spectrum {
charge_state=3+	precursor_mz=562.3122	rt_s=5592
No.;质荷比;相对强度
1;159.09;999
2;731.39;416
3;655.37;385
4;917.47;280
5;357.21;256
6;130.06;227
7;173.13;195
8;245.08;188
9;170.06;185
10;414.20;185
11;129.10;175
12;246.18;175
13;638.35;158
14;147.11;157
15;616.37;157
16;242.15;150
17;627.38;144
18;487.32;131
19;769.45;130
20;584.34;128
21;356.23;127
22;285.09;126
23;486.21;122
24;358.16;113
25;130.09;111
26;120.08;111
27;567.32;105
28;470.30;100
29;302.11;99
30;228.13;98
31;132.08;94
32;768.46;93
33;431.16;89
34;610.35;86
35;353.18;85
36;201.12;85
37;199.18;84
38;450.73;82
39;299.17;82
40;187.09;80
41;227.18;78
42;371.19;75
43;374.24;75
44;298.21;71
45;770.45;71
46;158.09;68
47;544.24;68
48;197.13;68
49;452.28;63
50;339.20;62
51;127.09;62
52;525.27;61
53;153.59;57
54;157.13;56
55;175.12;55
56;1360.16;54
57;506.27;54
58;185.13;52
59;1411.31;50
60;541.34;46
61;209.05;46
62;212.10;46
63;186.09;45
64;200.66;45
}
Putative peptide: KIDINALWDELQVK - 99%
PTMs: none
Molecular formula: C77H125N19O23
Explained intensity: 72%
Backbone bonds with an ion: 11 of 13
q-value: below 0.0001
Protein match: DNA-directed RNA polymerase subunit beta' (rpoC, A0A0K2G9J9)
Protein positions: 192-205
Precursor neutral mass: 1683.915 Da
Order not shown by the fragments: K1-D3
Annotated peaks:
- y1-H2O, 129.10
- y1-NH3, 130.09
- y1, 147.11
- internal AL-CO, 157.13
- internal NA-CO, 158.09
- Imm-W, 159.09
- internal AL, 185.13
- internal NA, 186.09
- internal IN, 228.13
- internal LQ, 242.15
- internal DE, 245.08
- y2, 246.18
- internal INA, 299.17
- internal WD, 302.11
- b3-H2O, 339.20
- internal ELQ-H2O, 353.18
- y3-H2O, 356.23
- b3, 357.21
- internal DEL, 358.16
- internal ELQ, 371.19
- y3, 374.24
- internal DINA, 414.20
- internal WDE, 431.16
- y7-NH3(2+), 450.73
- b4-H2O, 452.28
- b4, 470.30
- internal DELQ, 486.21
- y4, 487.32
- internal LWDE, 544.24
- b5-NH3, 567.32
- b5, 584.34
- y5, 616.37
- a6, 627.38
- b6-NH3, 638.35
- b6, 655.37
- y6, 731.39
- b7, 768.46
- y7, 917.47

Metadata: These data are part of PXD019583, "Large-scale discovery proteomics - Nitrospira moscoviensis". The sample derives from Nitrospira moscoviensis. Conditions of this sample: run type: fraction series; strain: M-1; genome: NZ_CP011801.1; material: cells; medium: NOB mineral salts medium with nitrite; setting: membrane bioreactor, steady state; extract: soluble protein fraction, high pH reversed-phase fractionated; fraction: high pH fraction 8. Proteolysis was carried out with trypsin. The mass spectrometer was Q Exactive.